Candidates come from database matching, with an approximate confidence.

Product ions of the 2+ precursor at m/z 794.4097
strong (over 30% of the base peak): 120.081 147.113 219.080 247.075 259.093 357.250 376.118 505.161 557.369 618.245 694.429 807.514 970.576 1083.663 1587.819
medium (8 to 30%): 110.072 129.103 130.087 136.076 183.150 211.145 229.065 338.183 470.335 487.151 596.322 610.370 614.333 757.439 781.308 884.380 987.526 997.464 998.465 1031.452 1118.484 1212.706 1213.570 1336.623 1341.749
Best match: (fo)-SMEEIYLHSLPIK
How sure: 0.75
Other possibilities: S(fo)MEEIYLHSLPIK - 0.15
Source protein: Small ribosomal subunit protein uS5 (SMACR_07419, A0A8S8ZMB3); Precursor neutral mass: 1586.805 Da
Fragment ions (top candidate):
147.113  y1
357.250  y3
470.335  y4
557.369  y5
694.429  y6
807.514  y7
970.576  y8
1083.663  y9
1212.706  y10
1341.749  y11
247.075  b2
376.118  b3
505.161  b4
618.245  b5
781.308  b6
1031.452  b8
1118.484  b9
129.103  y1-H2O
130.087  y1-NH3
229.065  b2-H2O
487.151  b4-H2O
219.080  a2
1587.819  parent
183.150  int LP-CO
211.145  int LP
259.093  int EE
338.183  int LHS
110.072  Imm-H
136.076  Imm-Y

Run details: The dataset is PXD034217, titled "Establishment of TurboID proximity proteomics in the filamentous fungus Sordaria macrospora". Source organism: Sordaria macrospora. Cleavage enzyme: trypsin. Measurements were performed with Q Exactive HF as the instrument. These are deconvoluted peaks, so an ion of higher charge, the precursor included, can appear at its 1+ m/z.